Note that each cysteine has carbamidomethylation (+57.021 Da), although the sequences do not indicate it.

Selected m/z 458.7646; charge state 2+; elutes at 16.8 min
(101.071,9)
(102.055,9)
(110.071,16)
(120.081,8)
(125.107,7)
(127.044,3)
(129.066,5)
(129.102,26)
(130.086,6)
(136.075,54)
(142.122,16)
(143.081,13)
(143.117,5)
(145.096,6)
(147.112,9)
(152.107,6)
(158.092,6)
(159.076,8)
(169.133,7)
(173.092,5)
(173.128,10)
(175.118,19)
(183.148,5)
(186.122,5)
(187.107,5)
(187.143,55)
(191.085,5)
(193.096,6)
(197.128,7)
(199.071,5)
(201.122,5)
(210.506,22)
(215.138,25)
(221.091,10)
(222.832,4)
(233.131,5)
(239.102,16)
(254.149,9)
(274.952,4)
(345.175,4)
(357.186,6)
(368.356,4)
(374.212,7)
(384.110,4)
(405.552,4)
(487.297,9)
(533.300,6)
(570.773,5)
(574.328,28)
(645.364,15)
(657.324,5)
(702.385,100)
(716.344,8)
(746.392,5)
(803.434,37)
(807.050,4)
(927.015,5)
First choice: LTGASIQAR
Estimated confidence: very high
Modified residues: none
Molecular formula: C38H69N13O13
Calculated mass: 915.5138 Da
Precursor mass error: +0.9 ppm
Cleavages seen: 7 of 8
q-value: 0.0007
Ions assigned: y7 702.385; a2 187.143; y8 803.434; y5 574.328; b2 215.138; y1 175.118; y6 645.364; int(SI-CO) 173.128; y4 487.297; b3-H2O 254.149; imm Q 101.071; int(TG) 159.076; b2-H2O 197.128; y3 374.212; y3-NH3 357.186; y1-NH3 158.092; int(SI) 201.122; int(GA) 129.066

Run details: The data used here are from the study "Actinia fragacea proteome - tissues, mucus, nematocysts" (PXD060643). Source organism: Actinia fragacea. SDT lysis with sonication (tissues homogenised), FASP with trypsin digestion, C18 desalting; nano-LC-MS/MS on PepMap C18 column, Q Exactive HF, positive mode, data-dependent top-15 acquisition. Experimental condition: extract: SDT buffer protein extract, trypsin digest. Proteins were subjected to digestion with trypsin. MS/MS acquired on Q Exactive HF.